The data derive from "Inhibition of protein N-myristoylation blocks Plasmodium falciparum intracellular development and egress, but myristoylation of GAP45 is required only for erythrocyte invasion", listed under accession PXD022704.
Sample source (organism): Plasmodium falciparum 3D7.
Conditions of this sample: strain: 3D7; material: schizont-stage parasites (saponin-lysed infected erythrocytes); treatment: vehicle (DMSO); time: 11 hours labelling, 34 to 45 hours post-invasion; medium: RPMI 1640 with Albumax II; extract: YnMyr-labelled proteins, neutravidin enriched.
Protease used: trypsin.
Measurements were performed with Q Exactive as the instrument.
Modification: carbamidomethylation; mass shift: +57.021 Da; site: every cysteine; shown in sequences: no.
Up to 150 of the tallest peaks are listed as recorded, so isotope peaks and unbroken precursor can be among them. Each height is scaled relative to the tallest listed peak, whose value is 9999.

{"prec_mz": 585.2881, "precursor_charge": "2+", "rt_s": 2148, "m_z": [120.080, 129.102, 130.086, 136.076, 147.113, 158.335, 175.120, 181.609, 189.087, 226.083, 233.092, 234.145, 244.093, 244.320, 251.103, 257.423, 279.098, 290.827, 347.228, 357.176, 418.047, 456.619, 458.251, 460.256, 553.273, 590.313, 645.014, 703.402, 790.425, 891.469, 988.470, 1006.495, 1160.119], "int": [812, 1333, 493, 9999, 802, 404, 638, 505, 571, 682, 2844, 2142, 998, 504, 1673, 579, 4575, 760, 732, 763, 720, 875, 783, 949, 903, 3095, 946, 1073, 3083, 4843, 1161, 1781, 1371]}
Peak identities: y1 +K at 147.113; y2 +S at 234.145; y3 +I at 347.228; y5 +NE at 590.313; y6 +I at 703.402; y7 +S at 790.425; y8 +T at 891.469; y9 +D at 1006.495; b2 +YD at 279.098; y1-H2O at 129.102; y1-NH3 at 130.086; y4-H2O at 458.251; a2 at 251.103; internal TS at 189.087; internal NE-H2O at 226.083; internal NE at 244.093; internal INE at 357.176; imm Y at 136.076
Top candidate: YDTSINEISK
How sure: secure
Mods: none | Molecular formula: C50H80N12O20 | Theoretical neutral mass: 1168.5612 Da | Error: +0.4 ppm | Backbone bonds with an ion: 8 of 9 | Protein: Reticulocyte-binding protein homolog 1 (RH1, P86148) | Residues: 481-490 | Species: Plasmodium falciparum | Precursor neutral mass: 1168.562 Da | Order taken from the database: N6-E7